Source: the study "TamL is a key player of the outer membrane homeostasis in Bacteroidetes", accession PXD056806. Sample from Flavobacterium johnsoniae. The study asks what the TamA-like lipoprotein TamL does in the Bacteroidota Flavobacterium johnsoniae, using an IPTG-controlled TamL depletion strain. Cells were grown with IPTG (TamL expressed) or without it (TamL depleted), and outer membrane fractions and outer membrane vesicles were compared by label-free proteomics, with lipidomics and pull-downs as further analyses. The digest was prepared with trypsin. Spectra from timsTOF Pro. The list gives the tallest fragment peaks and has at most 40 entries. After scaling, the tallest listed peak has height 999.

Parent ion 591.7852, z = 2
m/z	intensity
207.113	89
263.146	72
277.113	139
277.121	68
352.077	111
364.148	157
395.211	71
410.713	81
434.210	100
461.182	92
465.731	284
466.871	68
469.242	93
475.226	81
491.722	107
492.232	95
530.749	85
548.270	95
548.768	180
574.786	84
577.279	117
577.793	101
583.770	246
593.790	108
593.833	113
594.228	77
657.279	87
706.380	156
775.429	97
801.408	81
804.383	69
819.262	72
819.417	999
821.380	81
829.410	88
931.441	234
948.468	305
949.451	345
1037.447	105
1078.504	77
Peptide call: SFENDLSKDK 90%
Formula: C50H79N13O20; Theoretical neutral mass: 1181.5564 Da; Cleavages seen: 3 of 9; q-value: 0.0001; Order taken from the database: N4-K10
Fragment assignments: y7 at 819.42 | y8 +E at 948.47 | y9 2+ +F at 548.27 | b3 +SFE at 364.15 | y7-H2O at 801.41 | y8-NH3 at 931.44 | y8-H2O 2+ at 465.73 | y9-NH3 at 1078.50 | a2 at 207.11